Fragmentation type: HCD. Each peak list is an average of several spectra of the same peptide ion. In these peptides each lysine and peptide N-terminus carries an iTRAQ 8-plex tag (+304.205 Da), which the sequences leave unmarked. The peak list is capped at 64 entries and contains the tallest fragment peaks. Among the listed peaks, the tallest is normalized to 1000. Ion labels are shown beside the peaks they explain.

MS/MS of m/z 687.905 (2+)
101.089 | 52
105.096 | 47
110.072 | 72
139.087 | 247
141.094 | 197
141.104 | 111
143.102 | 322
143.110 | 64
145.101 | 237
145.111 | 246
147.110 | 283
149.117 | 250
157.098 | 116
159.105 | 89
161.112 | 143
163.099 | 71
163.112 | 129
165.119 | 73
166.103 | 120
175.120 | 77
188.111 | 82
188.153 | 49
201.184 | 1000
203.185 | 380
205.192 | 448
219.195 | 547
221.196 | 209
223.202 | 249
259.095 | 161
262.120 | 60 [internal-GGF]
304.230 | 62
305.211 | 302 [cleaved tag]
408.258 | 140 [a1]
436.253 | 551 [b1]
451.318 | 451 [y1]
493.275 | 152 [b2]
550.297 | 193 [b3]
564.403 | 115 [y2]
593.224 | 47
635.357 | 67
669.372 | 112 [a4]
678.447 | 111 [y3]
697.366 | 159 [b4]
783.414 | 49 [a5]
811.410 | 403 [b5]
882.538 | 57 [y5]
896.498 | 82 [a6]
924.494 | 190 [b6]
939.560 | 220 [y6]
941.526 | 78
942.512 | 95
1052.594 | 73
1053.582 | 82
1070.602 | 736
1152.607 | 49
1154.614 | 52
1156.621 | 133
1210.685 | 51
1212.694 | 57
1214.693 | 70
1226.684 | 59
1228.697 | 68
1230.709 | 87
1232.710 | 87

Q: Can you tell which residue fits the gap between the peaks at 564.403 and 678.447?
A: Observed 114.044, residue mass 114.043, matched to asparagine (N).

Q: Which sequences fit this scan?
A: MGGFNLK
Posterior probability: 99%

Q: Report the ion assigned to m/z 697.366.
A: That's b4 at m/z 697.366, in other words the first 4 residues (MGGF), charge 1+.

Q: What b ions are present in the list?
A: b1, b2, b3, b4, b5 and b6.